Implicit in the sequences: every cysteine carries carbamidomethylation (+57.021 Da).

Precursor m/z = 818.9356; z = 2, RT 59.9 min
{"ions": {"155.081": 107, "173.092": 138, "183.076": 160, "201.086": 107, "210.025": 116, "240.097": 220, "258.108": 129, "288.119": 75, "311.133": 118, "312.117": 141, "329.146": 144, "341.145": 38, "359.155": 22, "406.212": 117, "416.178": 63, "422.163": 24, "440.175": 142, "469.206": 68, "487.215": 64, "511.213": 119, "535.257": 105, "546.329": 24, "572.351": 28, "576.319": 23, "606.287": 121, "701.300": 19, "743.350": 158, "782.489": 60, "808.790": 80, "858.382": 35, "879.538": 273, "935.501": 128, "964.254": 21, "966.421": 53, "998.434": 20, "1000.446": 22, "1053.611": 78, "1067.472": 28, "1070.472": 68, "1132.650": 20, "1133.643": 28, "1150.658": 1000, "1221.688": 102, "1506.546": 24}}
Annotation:
internal-EQ-H2O 240.097
internal-EQ 258.108
b3 288.119
internal-EQA-H2O 311.133
internal-EQA 329.146
b4 416.178
b5-H2O 469.206
b5 487.215
y5 572.351
y7 782.489
y8 879.538
y10 1053.611
y11-H2O 1132.650
y11-NH3 1133.643
y11 1150.658
y12 1221.688
Proposed peptide: TGEQAPSSPPLAVQVR
Probability correct: 90%
Other candidates: none found
PTMs: none; Elemental formula: C70H117N21O24; Mass error: -0.8 ppm; Explained intensity: 53%; Bond coverage: 7 of 15; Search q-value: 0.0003; Order not shown by the fragments: T1-E3, P10-L11, A12-R16

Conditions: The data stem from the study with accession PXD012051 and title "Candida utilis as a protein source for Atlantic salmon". Sample from Salmo salar. Proteolysis: trypsin. The instrument was Q Exactive.